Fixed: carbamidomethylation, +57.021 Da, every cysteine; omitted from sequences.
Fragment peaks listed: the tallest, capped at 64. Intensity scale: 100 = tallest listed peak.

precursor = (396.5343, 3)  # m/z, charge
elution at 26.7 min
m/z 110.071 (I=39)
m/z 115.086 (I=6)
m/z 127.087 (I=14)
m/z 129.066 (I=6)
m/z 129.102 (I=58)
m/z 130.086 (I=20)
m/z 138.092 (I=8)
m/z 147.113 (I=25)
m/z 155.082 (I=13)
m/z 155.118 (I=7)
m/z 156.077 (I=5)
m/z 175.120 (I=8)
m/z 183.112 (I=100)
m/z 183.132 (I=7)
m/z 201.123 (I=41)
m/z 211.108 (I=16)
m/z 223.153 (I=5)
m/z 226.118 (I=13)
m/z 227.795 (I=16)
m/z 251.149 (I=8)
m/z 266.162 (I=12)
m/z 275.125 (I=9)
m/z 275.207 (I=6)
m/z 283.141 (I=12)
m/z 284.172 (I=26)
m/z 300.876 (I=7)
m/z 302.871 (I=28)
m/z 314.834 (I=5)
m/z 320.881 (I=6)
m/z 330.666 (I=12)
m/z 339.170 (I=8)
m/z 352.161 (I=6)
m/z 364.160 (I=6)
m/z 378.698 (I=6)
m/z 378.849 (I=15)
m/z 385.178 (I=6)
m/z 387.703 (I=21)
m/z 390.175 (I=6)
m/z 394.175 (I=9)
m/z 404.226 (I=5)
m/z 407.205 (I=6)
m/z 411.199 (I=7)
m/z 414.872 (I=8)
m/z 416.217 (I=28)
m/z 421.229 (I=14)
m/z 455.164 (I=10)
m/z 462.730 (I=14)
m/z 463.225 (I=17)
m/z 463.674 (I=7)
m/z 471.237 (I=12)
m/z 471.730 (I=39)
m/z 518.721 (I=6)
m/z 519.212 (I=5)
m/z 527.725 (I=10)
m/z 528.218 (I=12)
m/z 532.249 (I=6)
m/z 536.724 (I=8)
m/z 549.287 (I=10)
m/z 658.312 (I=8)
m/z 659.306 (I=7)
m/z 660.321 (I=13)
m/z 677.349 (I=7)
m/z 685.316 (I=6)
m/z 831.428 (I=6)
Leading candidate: EVQGPQQHHK
Posterior probability: 0.99
Modified residues: none; Theoretical neutral mass: 1186.5843 Da; Share of listed intensity explained: 46%; Backbone bonds with an ion: 7 of 9; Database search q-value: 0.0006; Organism: Mus musculus
Assignments: y1-H2O 129.102, a2 201.123, imm. H 110.071, y8-NH3^2 471.730, y7^2 416.217, y2 284.172, y1 147.113, y6^2 387.703, y1-NH3 130.086, b2-H2O 211.108, y3 421.229, y5-NH3 660.321, y2-H2O 266.162, y5-NH3^2 330.666, int(QGP) 283.141, y4 549.287, b3-H2O 339.170, int(QGPQ) 411.199, y5 677.349, y7 831.428

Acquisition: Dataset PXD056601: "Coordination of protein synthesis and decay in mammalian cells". The sample is from Mus musculus. The proteins underwent trypsin digestion. Recorded with HCD fragmentation (instrument: Orbitrap Exploris 480).